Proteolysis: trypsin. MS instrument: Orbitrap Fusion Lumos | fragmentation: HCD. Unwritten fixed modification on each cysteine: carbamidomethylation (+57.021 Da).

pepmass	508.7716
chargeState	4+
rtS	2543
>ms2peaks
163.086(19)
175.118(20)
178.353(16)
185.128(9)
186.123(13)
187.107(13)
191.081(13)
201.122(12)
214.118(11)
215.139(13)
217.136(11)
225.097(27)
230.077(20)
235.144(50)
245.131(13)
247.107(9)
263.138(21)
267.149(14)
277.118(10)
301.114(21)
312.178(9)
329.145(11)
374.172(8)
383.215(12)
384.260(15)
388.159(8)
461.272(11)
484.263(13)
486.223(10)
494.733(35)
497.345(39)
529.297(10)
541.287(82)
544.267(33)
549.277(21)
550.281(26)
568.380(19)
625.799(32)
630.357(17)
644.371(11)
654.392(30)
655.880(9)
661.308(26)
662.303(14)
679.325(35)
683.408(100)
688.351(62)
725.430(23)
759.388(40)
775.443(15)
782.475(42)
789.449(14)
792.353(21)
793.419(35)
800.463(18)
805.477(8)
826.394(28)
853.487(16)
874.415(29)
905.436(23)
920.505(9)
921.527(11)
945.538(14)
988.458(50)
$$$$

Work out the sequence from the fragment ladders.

For the precursor at m/z 508.7716 in charge state 4+, the neutral mass is 2031.057 Da.

Stepping through the y ions from the C-terminus, beginning from water plus a proton (19.018):
y1 175.118: +156.100 = R
y2 312.178: +137.060 = H
y3 383.215: +71.037 = A
y4 484.263: +101.048 = T
y5 541.287: +57.024 = G
y6 688.351: +147.064 = F
y7 759.388: +71.037 = A
y8 874.415: +115.027 = D
y9 988.458: +114.043 = N
Interval from the last y ion to the full peptide (MH+): 1043.61 = a stretch of undetermined residues

b series, read from the N-terminus, starting from a proton (1.007):
b(n) 384.260: +383.253 = a stretch of undetermined residues
b(n) 497.345: +113.085 = L/I
b(n) 568.380: +71.035 = A
b(n) 683.408: +115.028 = D
b(n) 782.475: +99.067 = V
b(n) 945.538: +163.063 = Y

b 945.538 plus y 988.458 differs from the neutral mass plus two protons by 99.08 = V

Result: <383.253>LADVYVNDAFGTAHR, incomplete where a mass is shown. L stands for leucine or isoleucine, which have the same mass.

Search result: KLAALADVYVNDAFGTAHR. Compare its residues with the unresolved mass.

KLAA accounts for the 383.253 gap (calc. 383.253).
Total: 2031.054 Da calculated, 2031.057 Da from the precursor.

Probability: 0.99
Matched peaks: y1 = 175.118 | y2 = 312.178 | y3 = 383.215 | y4 = 484.263 | y5 = 541.287 | y6 = 688.351 | y7 = 759.388 | y8 = 874.415 | y9 = 988.458 | y9++ = 494.733 | y10++ = 544.267 | y11++ = 625.799 | b4 = 384.260 | b5 = 497.345 | b6 = 568.380 | b7 = 683.408 | b8 = 782.475 | b9 = 945.538 | y9-NH3++ = 486.223 | int(LA) = 185.128 | int(VN-CO) = 186.123 | int(VN) = 214.118 | int(ND) = 230.077 | int(VY-CO) = 235.144 | int(VY) = 263.138 | int(NDA) = 301.114 | int(VND) = 329.145